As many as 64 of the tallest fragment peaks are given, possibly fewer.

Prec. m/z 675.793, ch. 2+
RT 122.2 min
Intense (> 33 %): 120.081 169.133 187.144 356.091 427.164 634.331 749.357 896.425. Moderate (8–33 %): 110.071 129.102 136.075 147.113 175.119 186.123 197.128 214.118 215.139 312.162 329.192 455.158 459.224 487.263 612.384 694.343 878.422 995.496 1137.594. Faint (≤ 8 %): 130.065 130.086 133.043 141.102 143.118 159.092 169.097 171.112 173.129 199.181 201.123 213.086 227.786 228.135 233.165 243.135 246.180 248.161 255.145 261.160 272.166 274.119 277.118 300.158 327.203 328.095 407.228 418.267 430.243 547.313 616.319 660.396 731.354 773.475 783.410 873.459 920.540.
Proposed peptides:
1. C(pyrocam)DPVFDFGTGPR (confidence 70%)
Matched peaks:
120.081  imm(F)
169.133  PV-CO internal
175.119  y1
197.128  PV internal
213.086  DP internal
255.145  y2-NH3
328.095  a3
329.192  y3
356.091  b3
427.164  a4
430.243  y4
455.158  b4
459.224  DPVF internal
487.263  y5
616.319  y6-H2O
634.331  y6
731.354  y7-H2O
749.357  y7
878.422  y8-H2O
896.425  y8
995.496  y9

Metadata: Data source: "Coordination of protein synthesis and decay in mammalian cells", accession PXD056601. Source species: Mus musculus. Digestion protease: trypsin. Measured on Orbitrap Exploris 480 (HCD).